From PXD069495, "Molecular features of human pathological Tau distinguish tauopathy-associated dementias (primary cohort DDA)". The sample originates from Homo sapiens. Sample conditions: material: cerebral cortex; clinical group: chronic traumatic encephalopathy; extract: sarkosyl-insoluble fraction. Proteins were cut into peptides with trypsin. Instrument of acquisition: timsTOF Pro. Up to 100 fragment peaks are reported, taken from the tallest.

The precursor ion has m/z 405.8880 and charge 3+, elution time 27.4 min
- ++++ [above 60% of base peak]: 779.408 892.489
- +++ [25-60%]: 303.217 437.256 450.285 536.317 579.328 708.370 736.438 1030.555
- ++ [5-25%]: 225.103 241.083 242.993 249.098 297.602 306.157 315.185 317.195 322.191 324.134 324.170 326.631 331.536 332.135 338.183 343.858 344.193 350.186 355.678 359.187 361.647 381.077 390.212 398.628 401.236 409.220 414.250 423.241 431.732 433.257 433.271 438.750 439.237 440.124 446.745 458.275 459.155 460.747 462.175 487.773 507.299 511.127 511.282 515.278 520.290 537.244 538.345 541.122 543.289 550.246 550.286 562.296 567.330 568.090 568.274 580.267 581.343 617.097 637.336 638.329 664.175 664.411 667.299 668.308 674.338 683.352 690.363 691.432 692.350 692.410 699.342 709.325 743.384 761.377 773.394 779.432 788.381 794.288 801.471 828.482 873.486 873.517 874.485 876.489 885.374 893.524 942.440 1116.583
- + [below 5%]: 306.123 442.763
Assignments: 779.408 (y6), 892.489 (y7), 303.217 (y2), 437.256 (b4), 324.170 (b3), 1116.583 (y9), 515.278 (y8^2), 874.485 (y7-18), 338.183 (internal-SHL), 390.212 (y6^2), 550.286 (y9-17^2), 446.745 (y7^2), 306.157 (b3-18), 344.193 (y8^3 M+1), 343.858 (y8^3)
Candidates: {"VSHLESM[Oxidation]LRK": "98%"}
Modified residues: oxidation on M7 | Monoisotopic mass: 1214.6441 Da | Precursor mass error: -1.6 ppm | Explained intensity: 31% | Organism: Homo sapiens | Observed mass: 1214.642 Da | Order not shown by the fragments: E5-L8, R9-K10